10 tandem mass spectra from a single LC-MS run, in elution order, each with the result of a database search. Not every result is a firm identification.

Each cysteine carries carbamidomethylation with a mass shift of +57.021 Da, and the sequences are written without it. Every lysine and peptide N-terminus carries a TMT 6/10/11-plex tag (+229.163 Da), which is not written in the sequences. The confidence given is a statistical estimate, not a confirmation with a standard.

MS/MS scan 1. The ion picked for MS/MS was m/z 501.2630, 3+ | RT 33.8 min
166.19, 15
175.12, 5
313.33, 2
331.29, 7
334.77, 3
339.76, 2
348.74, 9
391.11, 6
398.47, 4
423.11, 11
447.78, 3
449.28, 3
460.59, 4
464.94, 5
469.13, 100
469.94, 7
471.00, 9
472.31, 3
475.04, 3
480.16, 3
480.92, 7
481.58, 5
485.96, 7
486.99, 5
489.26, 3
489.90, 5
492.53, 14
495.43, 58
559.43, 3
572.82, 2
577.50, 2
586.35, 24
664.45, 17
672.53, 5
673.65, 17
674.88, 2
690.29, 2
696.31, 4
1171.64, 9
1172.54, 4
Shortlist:
1. ELSHVCTDRR	80%
Labelled peaks: y1 = 175.12; y2++ = 166.19; b3 = 559.43; b4 = 696.31; b4++ = 348.74; b5++ = 398.47; b8 = 1171.64; b8++ = 586.35; b9++ = 664.45; y2-H2O = 313.33; b6-H2O++ = 469.13; b8-H2O++ = 577.50; p-H2O+++ = 495.43; b8 M+1 = 1172.54

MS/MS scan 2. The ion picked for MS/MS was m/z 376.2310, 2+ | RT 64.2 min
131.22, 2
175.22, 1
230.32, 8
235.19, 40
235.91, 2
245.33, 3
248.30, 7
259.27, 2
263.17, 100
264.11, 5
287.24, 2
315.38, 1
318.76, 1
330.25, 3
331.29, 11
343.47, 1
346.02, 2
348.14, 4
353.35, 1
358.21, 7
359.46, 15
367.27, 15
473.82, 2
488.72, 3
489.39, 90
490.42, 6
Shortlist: not identified

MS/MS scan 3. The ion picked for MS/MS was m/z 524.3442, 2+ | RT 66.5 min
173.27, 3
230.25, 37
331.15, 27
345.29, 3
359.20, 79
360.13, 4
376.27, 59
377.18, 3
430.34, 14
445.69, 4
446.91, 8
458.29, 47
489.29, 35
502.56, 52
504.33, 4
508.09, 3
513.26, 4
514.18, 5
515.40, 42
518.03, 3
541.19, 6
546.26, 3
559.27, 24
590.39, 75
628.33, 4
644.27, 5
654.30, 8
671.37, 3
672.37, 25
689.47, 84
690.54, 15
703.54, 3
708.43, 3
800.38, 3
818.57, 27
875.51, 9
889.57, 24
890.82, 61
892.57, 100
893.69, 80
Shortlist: unknown

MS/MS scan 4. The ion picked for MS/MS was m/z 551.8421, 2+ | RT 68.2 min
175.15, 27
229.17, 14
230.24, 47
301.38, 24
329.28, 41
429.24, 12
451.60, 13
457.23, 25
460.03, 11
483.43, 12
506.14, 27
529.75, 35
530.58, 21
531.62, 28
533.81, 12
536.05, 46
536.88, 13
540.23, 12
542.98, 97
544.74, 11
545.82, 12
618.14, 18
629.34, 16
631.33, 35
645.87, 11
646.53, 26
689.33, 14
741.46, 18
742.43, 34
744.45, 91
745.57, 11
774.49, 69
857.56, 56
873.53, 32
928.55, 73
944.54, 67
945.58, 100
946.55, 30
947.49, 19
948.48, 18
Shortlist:
1. VQSSILAR	95%
Elemental formula: C45[13C]4H88N13[15N]O14 | Monoisotopic mass: 1101.6709 Da
Labelled peaks: y1 = 175.15; y6 = 646.53; y7 = 774.49; b1 = 329.28; b2 = 457.23; b4 = 631.33; b5 = 744.45; b6 = 857.56; b7 = 928.55; y2-NH3 = 229.17; y6-NH3 = 629.34; a1 = 301.38; a2 = 429.24; p-H2O++ = 542.98; b5 M+1 = 745.57

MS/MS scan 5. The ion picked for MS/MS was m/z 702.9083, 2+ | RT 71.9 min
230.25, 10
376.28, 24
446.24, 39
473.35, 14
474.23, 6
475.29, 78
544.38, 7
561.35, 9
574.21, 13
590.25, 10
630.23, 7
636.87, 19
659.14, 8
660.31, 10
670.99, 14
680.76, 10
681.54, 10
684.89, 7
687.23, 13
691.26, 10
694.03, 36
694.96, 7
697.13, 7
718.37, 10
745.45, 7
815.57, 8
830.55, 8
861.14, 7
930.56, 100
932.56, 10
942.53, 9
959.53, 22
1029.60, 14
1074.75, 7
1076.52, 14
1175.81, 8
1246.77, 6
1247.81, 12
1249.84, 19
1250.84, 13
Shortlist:
1. TDQLQDVK	98%
Elemental formula: C55[13C]8H107N13[15N]2O20 | Monoisotopic mass: 1403.8026 Da
Labelled peaks: y1 = 376.28; y2 = 475.29; y3 = 590.25; y4 = 718.37; y6 = 959.53; y7 = 1074.75; b2 = 446.24; b3 = 574.21; b4 = 687.23; b6 = 930.56; b7 = 1029.60; y6-NH3 = 942.53; p-H2O++ = 694.03

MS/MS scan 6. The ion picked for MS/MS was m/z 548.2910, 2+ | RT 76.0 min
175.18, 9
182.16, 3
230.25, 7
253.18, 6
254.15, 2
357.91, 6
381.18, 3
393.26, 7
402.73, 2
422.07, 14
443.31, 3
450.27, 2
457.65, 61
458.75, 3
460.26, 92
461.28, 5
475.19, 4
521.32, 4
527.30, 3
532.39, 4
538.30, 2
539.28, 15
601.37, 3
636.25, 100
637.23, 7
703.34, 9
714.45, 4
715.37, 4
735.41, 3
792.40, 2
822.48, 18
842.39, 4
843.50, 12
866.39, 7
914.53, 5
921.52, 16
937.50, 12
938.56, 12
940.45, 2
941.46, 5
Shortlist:
1. YGADWVR	85%
Elemental formula: C48[13C]4H75N12[15N]O13 | Monoisotopic mass: 1094.5712 Da
Labelled peaks: y1 = 175.18; y3 = 460.26; y6 = 703.34; b1 = 393.26; b2 = 450.27; b3 = 521.32; b4 = 636.25; b5 = 822.48; b6 = 921.52; y3-NH3 = 443.31; p-H2O++ = 539.28; y3 M+1 = 461.28; b4 M+1 = 637.23

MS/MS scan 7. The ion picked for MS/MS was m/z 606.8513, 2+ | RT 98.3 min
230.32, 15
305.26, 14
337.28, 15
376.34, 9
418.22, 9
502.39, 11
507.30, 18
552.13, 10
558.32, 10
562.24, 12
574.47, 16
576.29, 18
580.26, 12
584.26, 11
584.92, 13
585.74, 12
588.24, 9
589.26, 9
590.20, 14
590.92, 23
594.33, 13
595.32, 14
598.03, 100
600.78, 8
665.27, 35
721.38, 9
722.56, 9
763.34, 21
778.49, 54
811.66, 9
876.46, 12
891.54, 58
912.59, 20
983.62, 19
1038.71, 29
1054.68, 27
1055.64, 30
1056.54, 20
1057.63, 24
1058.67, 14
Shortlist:
1. ASNYLLFR	90%
Elemental formula: C54[13C]4H90N13[15N]O14 | Monoisotopic mass: 1211.6865 Da
Labelled peaks: y7 = 912.59; b3 = 502.39; b4 = 665.27; b5 = 778.49; b6 = 891.54; b7 = 1038.71; y2-NH3 = 305.26; p-H2O++ = 598.03

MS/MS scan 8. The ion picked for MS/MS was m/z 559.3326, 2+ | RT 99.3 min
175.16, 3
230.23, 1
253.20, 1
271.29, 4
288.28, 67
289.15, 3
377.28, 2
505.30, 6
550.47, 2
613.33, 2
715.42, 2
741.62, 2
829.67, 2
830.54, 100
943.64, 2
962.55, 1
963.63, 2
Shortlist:
1. FQPLDLR	90%
Elemental formula: C49[13C]4H85N12[15N]O13 | Monoisotopic mass: 1116.6494 Da
Labelled peaks: y1 = 175.16; y2 = 288.28; b1 = 377.28; b2 = 505.30; b4 = 715.42; b5 = 830.54; b6 = 943.64; y2-NH3 = 271.29; p-H2O++ = 550.47

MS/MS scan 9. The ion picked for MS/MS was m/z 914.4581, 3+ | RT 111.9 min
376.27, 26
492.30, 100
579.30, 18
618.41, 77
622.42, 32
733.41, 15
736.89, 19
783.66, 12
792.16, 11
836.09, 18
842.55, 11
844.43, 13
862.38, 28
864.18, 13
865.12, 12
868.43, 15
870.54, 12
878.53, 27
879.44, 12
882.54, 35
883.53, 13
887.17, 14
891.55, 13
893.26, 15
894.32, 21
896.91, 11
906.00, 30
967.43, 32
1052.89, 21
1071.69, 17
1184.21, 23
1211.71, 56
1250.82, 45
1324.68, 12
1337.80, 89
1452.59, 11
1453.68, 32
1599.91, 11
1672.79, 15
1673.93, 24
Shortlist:
1. IYEQDLHDVESESVDDYVK	80%
Labelled peaks: y1 = 376.27; y5 = 868.43; y6 = 967.43; b5 = 878.53; b8++ = 622.42; b12++ = 844.43; b16++ = 1052.89; b9-H2O = 1324.68; b10-H2O = 1453.68; b5 M+1 = 879.44

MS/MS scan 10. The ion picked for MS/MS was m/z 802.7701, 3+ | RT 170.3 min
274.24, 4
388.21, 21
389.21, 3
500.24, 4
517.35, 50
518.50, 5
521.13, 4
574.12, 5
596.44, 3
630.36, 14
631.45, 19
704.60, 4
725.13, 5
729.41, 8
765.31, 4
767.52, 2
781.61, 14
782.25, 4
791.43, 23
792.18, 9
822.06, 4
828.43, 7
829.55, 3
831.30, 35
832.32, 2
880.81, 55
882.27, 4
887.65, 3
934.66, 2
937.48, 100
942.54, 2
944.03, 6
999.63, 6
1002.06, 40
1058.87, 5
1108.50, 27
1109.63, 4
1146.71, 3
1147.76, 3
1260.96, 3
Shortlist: no reliable match

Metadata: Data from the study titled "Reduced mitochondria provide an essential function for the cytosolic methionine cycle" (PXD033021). Organism of origin: Paratrimastix pyriformis. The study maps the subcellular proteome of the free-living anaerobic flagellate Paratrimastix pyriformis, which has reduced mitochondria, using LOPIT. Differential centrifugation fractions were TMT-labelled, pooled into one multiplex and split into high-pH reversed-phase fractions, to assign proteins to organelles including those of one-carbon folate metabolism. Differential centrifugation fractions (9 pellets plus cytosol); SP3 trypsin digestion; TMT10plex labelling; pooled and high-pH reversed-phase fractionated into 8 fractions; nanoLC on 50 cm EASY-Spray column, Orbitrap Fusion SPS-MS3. Recorded for this sample: material: cells; tmt channels: differential centrifugation subcellular fractions (LOPIT). Protease: trypsin. Spectra from Orbitrap Fusion, fragmentation method CID. Fragments were measured at unit resolution, so match them within 0.5 m/z.